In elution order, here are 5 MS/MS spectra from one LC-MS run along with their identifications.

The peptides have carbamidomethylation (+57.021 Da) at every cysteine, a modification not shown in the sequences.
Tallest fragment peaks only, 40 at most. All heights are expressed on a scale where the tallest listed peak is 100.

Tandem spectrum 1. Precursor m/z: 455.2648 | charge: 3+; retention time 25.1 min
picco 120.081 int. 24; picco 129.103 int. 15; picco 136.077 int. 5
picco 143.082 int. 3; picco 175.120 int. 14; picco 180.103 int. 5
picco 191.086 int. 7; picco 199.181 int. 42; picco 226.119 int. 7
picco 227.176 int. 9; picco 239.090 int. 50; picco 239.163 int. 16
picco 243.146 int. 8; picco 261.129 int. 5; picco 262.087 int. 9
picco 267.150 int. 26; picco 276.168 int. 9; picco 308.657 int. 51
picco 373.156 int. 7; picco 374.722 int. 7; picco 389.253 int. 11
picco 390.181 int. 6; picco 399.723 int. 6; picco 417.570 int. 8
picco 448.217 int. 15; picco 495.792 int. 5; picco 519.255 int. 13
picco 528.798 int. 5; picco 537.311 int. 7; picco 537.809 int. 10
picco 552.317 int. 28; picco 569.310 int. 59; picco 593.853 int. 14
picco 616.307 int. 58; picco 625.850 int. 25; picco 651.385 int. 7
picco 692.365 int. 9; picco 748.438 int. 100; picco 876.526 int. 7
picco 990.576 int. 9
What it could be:
1. IIM(ox)NKPVYITR [99%]
Mass error: +2.4 ppm
Labelled peaks: 136.077 imm(Y) | 175.120 y1 | 199.181 a2 | 227.176 b2 | 243.146 internal-NK | 261.129 internal-IM(ox) | 262.087 internal-M(ox)N | 276.168 y2 | 374.722 y6++ | 389.253 y3 | 390.181 internal-M(ox)NK | 417.570 y10+++ | 495.792 y8++ | 537.311 y9-CH4SO++ | 552.317 y4 | 569.310 y9++ | 593.853 y10-CH4SO++ | 625.850 y10++ | 651.385 y5 | 748.438 y6 | 876.526 y7 | 990.576 y8

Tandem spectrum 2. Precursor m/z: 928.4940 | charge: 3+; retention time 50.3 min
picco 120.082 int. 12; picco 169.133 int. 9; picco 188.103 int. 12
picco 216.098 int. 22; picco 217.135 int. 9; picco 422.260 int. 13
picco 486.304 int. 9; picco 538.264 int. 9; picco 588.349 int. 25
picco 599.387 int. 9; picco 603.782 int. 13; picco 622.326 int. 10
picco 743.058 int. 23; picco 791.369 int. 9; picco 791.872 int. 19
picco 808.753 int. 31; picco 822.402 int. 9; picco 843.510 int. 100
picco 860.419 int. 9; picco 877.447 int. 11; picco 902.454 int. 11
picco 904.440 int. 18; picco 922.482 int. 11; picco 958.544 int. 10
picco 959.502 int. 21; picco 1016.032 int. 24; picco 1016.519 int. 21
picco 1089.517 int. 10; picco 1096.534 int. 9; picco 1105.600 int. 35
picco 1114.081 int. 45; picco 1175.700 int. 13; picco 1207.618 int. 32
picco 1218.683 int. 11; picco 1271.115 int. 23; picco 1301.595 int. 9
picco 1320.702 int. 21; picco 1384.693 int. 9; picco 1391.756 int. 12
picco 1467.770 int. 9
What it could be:
1. GKRQSPVNIETSHMIFDPFLTPLR [90%]
Mass error: +0.5 ppm
Labelled peaks: 120.082 imm(F) | 188.103 internal-QS-CO | 216.098 internal-QS | 422.260 y7++ | 486.304 y4 | 599.387 y5 | 843.510 y7 | 902.454 y15++ | 922.482 parent-H2O+++ | 958.544 y8 | 1016.032 y17++ | 1105.600 y9 | 1114.081 y19++ | 1218.683 y10

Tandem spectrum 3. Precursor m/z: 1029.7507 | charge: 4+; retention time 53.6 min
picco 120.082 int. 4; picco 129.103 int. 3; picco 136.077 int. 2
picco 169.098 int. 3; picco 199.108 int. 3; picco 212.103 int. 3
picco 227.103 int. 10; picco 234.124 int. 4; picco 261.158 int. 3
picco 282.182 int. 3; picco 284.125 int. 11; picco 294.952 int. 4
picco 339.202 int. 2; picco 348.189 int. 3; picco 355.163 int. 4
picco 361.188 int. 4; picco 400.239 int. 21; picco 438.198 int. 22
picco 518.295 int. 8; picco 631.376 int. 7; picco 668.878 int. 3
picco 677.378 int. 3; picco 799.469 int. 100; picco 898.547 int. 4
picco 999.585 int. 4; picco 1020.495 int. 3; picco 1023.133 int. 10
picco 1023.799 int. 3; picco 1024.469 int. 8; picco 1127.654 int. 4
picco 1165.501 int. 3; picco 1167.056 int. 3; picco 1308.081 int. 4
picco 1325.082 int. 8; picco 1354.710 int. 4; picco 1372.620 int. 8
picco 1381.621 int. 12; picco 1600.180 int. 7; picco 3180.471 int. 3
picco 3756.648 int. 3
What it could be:
1. FVENFCAITGQSLNHVLCNQDSDLPEGATVPALGLSNK [90%]
Mass error: +0.2 ppm
Labelled peaks: 120.082 imm(F) | 129.103 y1-H2O | 169.098 internal-PA | 199.108 internal-PE-CO | 227.103 internal-PE | 261.158 y2 | 282.182 internal-PAL | 284.125 internal-PEG | 339.202 internal-PALG | 348.189 y3 | 355.163 internal-PEGA | 400.239 y8++ | 518.295 y5 | 631.376 y6 | 677.378 y14++ | 799.469 y8 | 898.547 y9 | 999.585 y10 | 1127.654 y12 | 1167.056 b20++

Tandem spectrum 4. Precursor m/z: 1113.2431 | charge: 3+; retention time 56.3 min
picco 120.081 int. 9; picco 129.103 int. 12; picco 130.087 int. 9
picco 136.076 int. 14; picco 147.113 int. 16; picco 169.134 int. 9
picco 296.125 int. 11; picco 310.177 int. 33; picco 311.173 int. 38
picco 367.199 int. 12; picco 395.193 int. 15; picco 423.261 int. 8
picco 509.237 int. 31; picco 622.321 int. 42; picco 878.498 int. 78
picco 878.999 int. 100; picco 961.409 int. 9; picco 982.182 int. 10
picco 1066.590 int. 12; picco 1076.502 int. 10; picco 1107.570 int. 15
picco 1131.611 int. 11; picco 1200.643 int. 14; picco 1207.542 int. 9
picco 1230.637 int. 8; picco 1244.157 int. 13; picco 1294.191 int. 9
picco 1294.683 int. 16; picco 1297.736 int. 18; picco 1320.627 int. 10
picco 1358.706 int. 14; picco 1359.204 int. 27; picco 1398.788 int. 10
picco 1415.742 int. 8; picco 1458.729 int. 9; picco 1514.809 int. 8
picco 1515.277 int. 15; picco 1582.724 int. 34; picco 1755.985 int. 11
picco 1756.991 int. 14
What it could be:
1. (pyro)-QSPVNIETSHMIFDPFLTPLRINTGGRKVS [90%]
Mass error: -6.4 ppm
Labelled peaks: 120.081 imm(F) | 296.125 b3 | 311.173 internal-PVN | 367.199 a4 | 395.193 b4 | 509.237 b5 | 622.321 b6 | 1076.502 b10 | 1107.570 parent-NH3+++ | 1207.542 b11 | 1294.191 y23++ | 1294.683 y23++ M+1 | 1320.627 b12 | 1358.706 y24++ | 1359.204 b24-H2O++ | 1582.724 b14

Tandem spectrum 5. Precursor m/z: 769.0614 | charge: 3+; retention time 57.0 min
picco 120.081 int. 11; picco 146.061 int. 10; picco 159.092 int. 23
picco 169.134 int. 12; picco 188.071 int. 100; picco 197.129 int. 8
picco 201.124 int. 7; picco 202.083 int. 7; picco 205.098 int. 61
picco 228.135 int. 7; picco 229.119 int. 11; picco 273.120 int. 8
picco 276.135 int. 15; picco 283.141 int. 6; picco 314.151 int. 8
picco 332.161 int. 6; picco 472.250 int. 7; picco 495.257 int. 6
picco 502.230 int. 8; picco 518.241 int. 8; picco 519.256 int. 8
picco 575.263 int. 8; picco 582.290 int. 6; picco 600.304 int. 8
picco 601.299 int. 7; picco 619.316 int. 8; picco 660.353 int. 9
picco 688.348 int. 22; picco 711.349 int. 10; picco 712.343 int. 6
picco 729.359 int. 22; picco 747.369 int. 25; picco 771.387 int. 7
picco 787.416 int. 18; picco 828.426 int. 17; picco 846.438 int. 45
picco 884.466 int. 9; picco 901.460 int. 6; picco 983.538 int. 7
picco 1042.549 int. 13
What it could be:
1. EVVQGSFVPVPSFWGLVNSAW [90%]
Mass error: +1.9 ppm
Labelled peaks: 120.081 imm(F) | 159.092 imm(W) | 169.134 internal-VP-CO | 197.129 internal-VP | 201.124 a2 | 202.083 internal-NS | 205.098 y1 | 228.135 internal-VQ | 229.119 b2 | 273.120 internal-QGS | 276.135 y2 | 314.151 internal-PSF-H2O | 332.161 internal-PSF | 495.257 b5-H2O | 518.241 internal-PSFW | 575.263 internal-PSFWG | 582.290 b6-H2O | 600.304 b6 | 688.348 internal-PSFWGL | 729.359 b7-H2O | 747.369 b7 | 828.426 b8-H2O | 846.438 b8

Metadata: Organism(s): Homo sapiens. Fragmentation: HCD.